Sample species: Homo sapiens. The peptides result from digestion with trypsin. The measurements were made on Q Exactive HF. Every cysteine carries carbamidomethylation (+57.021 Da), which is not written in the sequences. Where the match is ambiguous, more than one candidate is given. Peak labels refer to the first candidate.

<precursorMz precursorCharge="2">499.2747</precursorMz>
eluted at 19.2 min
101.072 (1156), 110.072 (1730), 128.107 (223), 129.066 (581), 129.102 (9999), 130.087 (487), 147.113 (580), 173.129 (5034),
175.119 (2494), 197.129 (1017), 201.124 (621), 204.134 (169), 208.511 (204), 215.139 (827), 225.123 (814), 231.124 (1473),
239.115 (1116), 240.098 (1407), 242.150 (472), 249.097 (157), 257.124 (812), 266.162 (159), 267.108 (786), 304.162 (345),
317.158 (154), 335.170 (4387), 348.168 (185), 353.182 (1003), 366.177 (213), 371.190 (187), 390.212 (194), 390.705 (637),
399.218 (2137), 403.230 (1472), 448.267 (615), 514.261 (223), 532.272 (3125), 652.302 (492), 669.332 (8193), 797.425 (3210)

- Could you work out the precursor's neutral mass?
  By the relation M = (m/z − 1.00728) × 2, M is 996.535 Da.

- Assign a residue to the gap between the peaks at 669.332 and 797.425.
  That is a gap of 128.093, so it matches lysine (K) (residue mass 128.095).

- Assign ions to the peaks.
  y1 +R at 175.12 | y2 +E at 304.16 | y3 +V at 403.23 | y4 +E at 532.27 | y5 +H at 669.33 | y5(2+) at 335.17 | y6 +K at 797.43 | y6(2+) at 399.22 | b2 +SI at 201.12 | y4-H2O at 514.26 | y5-NH3 at 652.30 | y6-H2O(2+) at 390.21 | y6-NH3(2+) at 390.71 | b4-H2O at 448.27 | a2 at 173.13 | HE-CO internal at 239.12 | HE-H2O internal at 249.10 | KH internal at 266.16 | HE internal at 267.11 | HEV-H2O internal at 348.17 | HEV internal at 366.18 | immonium H at 110.07

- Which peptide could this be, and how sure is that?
  #1 SIKHEVER (0.99)

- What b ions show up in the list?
  b2.